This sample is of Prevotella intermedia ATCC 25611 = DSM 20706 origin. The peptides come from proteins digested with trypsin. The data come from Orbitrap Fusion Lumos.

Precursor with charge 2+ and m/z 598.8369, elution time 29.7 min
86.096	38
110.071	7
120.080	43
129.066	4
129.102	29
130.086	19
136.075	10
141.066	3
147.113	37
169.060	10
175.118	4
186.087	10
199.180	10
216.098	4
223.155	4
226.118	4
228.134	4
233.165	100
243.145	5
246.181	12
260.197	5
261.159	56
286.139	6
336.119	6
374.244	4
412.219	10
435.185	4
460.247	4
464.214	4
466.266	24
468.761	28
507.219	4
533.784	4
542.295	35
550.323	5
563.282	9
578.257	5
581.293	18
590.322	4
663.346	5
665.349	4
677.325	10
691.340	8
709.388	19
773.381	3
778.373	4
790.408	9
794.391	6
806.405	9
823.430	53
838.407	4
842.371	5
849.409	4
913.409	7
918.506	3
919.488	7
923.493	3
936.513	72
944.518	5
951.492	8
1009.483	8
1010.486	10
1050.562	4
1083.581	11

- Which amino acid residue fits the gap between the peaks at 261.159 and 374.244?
  The gap is 113.085, which matches leucine or isoleucine (L/I), residue mass 113.084.

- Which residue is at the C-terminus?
  K (lysine).

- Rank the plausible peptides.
  LFLNKDGYVK (prob. 99%)

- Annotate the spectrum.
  {"86.10": "imm(L/I)", "120.08": "imm(F)", "129.10": "y1-H2O", "130.09": "y1-NH3", "136.08": "imm(Y)", "147.11": "y1", "228.13": "int LN", "233.17": "a2", "243.15": "int NK", "246.18": "y2", "261.16": "b2", "336.12": "int DGY", "374.24": "b3", "412.22": "y7^2+", "435.19": "int DGYV", "460.25": "y8-NH3^2+", "464.21": "int KDGY", "466.27": "y4", "468.76": "y8^2+", "533.78": "y9-NH3^2+", "542.30": "y9^2+", "563.28": "y5-H2O", "581.29": "y5", "590.32": "p-NH3^2+", "709.39": "y6", "806.41": "y7-NH3", "823.43": "y7", "918.51": "y8-H2O", "919.49": "y8-NH3", "923.49": "a8", "936.51": "y8", "951.49": "b8", "1050.56": "b9", "1083.58": "y9"}

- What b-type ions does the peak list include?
  b2, b3, b8 and b9.

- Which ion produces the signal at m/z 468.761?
  The ion at m/z 468.761 is y8^2+, corresponding to the last 8 residues (LNKDGYVK), charge 2+.

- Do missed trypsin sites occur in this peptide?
  The number of missed sites is 1: after K5.